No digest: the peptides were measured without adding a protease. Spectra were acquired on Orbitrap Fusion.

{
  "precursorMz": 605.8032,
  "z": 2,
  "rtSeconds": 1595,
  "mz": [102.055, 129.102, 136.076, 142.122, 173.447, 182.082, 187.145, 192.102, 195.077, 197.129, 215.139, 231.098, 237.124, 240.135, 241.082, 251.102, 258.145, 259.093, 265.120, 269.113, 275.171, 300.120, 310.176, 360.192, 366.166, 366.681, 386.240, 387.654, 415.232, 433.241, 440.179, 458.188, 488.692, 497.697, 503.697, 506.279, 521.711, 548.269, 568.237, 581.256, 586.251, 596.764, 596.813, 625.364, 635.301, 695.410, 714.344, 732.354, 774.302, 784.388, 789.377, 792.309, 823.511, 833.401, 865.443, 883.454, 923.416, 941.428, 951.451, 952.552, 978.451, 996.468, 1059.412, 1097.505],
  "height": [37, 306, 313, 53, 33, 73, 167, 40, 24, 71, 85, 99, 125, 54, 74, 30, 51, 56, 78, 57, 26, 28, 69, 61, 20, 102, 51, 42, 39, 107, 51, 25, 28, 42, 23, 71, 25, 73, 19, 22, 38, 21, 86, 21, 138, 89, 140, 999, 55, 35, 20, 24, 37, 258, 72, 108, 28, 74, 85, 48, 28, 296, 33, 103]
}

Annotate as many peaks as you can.
mz,ion
129.102,y1-H2O
136.076,immonium Y
187.145,a2
197.129,b2-H2O
215.139,b2
237.124,int(TY-CO)
258.145,y2-NH3
265.120,int(TY)
275.171,y2
300.120,int(PSD)
360.192,b3-H2O
366.166,int(TYT)
366.681,y7²⁺
415.232,y4-H2O
433.241,y4
458.188,int(PSDGT)
548.269,y5
586.251,int(PSDGTQ)
635.301,y6
714.344,y7-H2O
732.354,y7
833.401,y8
978.451,y9-H2O
996.468,y9
1097.505,y10

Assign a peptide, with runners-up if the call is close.
ITYTPSDGTQK (secure, 99%)

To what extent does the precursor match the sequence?
Calculated m/z 605.8011 implies an error of +3.4 ppm.

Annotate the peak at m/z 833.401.
The m/z 833.401 peak is y8, meaning the last 8 residues (TPSDGTQK), charge 1+.

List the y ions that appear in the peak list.
y2, y4, y5, y6, y7, y8, y9 and y10.